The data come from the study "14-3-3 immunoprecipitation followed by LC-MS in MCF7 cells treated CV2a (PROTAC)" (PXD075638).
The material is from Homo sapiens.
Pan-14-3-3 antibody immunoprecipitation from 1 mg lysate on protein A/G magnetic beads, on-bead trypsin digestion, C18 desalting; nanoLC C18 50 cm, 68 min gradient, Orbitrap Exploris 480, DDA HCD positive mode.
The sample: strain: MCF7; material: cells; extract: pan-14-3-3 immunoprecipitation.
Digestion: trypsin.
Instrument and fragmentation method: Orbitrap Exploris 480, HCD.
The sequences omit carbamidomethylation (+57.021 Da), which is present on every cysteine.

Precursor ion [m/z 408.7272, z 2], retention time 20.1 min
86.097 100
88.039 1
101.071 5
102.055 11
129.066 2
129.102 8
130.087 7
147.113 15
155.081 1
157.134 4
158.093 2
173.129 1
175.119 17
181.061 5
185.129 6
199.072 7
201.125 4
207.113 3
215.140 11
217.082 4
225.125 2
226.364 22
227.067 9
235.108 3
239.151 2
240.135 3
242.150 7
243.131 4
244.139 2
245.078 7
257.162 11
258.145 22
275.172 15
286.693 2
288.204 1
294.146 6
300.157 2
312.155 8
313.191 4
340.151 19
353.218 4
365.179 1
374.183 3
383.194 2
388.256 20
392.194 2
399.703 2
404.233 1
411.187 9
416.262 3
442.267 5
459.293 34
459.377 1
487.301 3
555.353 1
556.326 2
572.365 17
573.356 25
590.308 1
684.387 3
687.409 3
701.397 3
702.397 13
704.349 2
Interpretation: EDLAIQK - 98%
Precursor error: +1.2 ppm; Neutral mass: 815.440 Da
Ions assigned:
mz,ion
147.113,y1
275.172,y2
388.256,y3
459.293,y4
286.693,y5++
687.409,y6
245.078,b2
129.102,y1-H2O
130.087,y1-NH3
257.162,y2-H2O
258.145,y2-NH3
442.267,y4-NH3
555.353,y5-NH3
227.067,b2-H2O
340.151,b3-H2O
411.187,b4-H2O
102.055,a1
217.082,a2
157.134,LA-CO internal
185.129,LA internal
242.150,IQ internal
300.157,DLA internal
86.097,imm(L/I)
88.039,imm(D)
101.071,imm(Q)